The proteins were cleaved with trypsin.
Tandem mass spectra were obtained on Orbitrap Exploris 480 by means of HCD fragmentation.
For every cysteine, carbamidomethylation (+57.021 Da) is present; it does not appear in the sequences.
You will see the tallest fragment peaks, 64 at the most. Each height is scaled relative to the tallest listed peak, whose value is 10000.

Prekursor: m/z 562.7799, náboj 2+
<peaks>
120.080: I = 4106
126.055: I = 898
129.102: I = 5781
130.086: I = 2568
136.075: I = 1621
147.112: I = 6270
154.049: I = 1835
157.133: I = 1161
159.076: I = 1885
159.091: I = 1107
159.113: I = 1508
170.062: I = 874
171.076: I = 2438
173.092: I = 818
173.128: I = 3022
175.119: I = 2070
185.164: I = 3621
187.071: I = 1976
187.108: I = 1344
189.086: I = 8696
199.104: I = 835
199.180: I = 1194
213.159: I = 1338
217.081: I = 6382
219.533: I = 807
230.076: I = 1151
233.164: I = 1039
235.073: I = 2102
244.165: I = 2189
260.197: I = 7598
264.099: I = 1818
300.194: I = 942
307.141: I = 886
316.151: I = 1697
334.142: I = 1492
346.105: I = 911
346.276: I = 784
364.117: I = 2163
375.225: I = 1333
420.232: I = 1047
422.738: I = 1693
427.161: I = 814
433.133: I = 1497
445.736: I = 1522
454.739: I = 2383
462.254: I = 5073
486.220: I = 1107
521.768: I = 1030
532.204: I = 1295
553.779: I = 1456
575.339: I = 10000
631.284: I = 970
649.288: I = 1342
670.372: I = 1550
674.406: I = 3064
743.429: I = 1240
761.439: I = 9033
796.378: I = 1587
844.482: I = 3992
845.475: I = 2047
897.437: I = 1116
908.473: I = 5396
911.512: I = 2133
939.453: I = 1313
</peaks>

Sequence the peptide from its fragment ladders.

Taking the precursor at m/z 562.7799 with its charge of 2+, we get a neutral mass of 1123.545 Da.

y ladder, read from the C-terminal end, beginning with water plus a proton (19.018):
y1 147.112: +128.094 = K
y2 260.197: +113.085 = L/I
y3 375.225: +115.028 = D
y4 462.254: +87.029 = S
y5 575.339: +113.085 = L/I
y6 674.406: +99.067 = V
y7 761.439: +87.033 = S
y8 908.473: +147.034 = M(+15.99)
Between the last y ion and the whole peptide (MH+): 216.08 = perhaps D + T, or E + S (order unknown)

b series (read from the N-terminus; start 1.007, a proton):
b2 217.081: +216.074 = perhaps D + T, or E + S (order unknown)
b3 364.117: +147.036 = M(+15.99)

Result: <216.074>M[+15.9949]SVLSDLK, incomplete where a mass is shown. L stands for leucine or isoleucine, which have the same mass.

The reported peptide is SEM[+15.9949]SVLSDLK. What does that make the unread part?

SE accounts for the 216.074 gap (calc. 216.075).
Whole peptide: calculated 1123.543 Da, measured 1123.545.

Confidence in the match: near certain, 99%
Marked peaks: 129.102 -> y(1)-H2O+, 130.086 -> y(1)-NH3+, 147.112 -> y(1)+, 159.113 -> SV-CO internal, 185.164 -> VL-CO internal, 187.108 -> SV internal, 189.086 -> a(2)+, 213.159 -> VL internal, 217.081 -> b(2)+, 235.073 -> M[+15.9949]S internal, 260.197 -> y(2)+, 316.151 -> LSD internal, 334.142 -> M[+15.9949]SV internal, 346.105 -> b(3)-H2O+, 364.117 -> b(3)+, 375.225 -> y(3)+, 422.738 -> y(8)-CH4SO++, 433.133 -> b(4)-H2O+, 445.736 -> y(8)-H2O++, 454.739 -> y(8)++, 462.254 -> y(4)+, 486.220 -> b(5)-CH4SO+, 532.204 -> b(5)-H2O+, 575.339 -> y(5)+, 674.406 -> y(6)+, 743.429 -> y(7)-H2O+, 761.439 -> y(7)+, 908.473 -> y(8)+